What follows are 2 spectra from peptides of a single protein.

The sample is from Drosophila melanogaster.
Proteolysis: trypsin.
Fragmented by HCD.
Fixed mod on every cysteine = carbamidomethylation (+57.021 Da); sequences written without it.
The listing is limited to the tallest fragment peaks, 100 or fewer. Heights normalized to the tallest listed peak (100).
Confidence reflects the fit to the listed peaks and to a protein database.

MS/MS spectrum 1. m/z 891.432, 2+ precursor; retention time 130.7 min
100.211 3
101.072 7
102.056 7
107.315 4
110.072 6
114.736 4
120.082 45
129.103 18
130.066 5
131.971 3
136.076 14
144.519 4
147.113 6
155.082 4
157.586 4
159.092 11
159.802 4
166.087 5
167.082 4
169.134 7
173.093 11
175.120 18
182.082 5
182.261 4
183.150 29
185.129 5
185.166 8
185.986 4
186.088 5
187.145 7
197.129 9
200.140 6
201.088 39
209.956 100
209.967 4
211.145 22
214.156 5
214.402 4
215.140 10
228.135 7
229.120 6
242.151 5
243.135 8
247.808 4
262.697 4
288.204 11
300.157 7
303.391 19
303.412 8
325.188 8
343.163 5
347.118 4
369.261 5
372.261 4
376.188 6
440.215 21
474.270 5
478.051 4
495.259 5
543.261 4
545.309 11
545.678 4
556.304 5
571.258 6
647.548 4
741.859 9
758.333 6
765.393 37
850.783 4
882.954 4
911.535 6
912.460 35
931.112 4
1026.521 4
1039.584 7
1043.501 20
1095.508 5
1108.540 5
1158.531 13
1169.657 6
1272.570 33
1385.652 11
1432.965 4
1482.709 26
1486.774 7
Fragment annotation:
- Imm-F, 120.082
- b2+, 201.088
- y7+, 765.393
- y8+, 912.460
- y11+, 1272.570
- y13+, 1482.709
- internal PLND, 440.215
- y9+, 1043.501
- y1+, 175.120
- Imm-Y, 136.076
- y10+, 1158.531
- y5+, 545.309
- y2+, 288.204
- y12+, 1385.652
- a2+, 173.093
- y13++, 741.859
- internal PLN, 325.188
- b3+, 300.157
- Imm-E, 102.056
- y10-NH3++, 571.258
- internal LND, 343.163
- y4+, 474.270
Peptide: AEVPLNDMFGYAGELR [99%]

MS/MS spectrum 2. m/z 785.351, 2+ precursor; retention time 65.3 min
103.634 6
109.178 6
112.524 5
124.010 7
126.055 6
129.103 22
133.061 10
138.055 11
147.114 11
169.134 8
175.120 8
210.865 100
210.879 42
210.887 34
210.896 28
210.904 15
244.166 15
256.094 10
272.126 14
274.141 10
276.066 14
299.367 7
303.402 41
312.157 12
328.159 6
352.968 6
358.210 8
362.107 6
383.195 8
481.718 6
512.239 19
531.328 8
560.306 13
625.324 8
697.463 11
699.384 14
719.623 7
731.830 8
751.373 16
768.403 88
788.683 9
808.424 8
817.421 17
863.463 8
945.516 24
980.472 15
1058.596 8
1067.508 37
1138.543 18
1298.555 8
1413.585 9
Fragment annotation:
- y10+, 1067.508
- a2+, 129.103
- y11+, 1138.543
- y2+, 244.166
- y9+, 980.472
- b3+, 272.126
- y5+, 560.306
- y1+, 147.114
- y7+, 808.424
- y3+, 358.210
Peptide: GVDCASGDTFTTNPK [99%]

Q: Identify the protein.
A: Elongation factor G, mitochondrial (mEFG1, Q9VM33).

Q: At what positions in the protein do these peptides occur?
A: GVDCASGDTFTTNPK (416-430), AEVPLNDMFGYAGELR (683-698).

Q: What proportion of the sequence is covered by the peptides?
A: Sequence coverage is 4% (31 of 745 residues).